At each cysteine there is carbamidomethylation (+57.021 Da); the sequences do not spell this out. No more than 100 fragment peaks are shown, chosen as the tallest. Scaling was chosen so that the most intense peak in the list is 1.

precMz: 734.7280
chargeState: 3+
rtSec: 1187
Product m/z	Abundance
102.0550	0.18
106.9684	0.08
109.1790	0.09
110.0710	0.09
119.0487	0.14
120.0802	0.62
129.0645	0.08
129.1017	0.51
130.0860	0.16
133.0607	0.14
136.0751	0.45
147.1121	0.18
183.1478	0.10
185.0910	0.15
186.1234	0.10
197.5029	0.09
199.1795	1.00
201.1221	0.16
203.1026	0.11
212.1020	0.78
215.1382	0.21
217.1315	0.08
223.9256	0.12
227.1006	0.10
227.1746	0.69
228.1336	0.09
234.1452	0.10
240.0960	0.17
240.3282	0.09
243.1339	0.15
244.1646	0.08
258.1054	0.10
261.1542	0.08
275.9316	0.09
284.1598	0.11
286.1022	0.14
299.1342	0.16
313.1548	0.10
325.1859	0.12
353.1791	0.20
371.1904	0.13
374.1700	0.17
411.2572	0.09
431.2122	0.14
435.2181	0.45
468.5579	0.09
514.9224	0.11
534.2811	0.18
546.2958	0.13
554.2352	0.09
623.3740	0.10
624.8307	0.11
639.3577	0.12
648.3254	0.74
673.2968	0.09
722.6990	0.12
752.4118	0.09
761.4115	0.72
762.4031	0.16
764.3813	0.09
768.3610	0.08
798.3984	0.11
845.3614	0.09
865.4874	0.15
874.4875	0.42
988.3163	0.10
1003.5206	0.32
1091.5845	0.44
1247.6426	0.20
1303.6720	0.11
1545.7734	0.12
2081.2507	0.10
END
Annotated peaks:
- y_1, 147.1121
- y_2, 234.1452
- y_4, 435.2181
- y_5, 534.2811
- y_6, 648.3254
- y_7, 761.4115
- y_8, 874.4875
- y_9, 1003.5206
- y_11, 1247.6426
- y_14, 1545.7734
- b_2, 227.1746
- y_1-H2O, 129.1017
- y_1-NH3, 130.0860
- y_14-H2O++, 764.3813
- b_4-H2O, 411.2572
- b_6-H2O, 639.3577
- a_2, 199.1795
- internal-PNS, 299.1342
- internal-PFE, 374.1700
- internal-TTVE, 431.2122
- imm. E, 102.0550
- imm. F, 120.0802
Match: LITTVEPNSPFEILNVNSSK
ID confidence: confident, 99%
Molecular formula: C98H160N24O33
Error: +1.9 ppm
Explained intensity: 51%
Protein: Actin-binding protein F (abpF, Q54ET6)
Protein positions: 1206-1225
Precursor neutral mass: 2201.162 Da
Order taken from the database: T3-E6, P7-S9, P10-F11, N17-S18

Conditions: Species in the dataset: Dictyostelium discoideum and Salmonella enterica subsp. enterica serovar Typhimurium str. 14028S. Sample details: fraction: gel slice 2. The sample was digested using trypsin. Instrument: Q Exactive (fragmentation by HCD).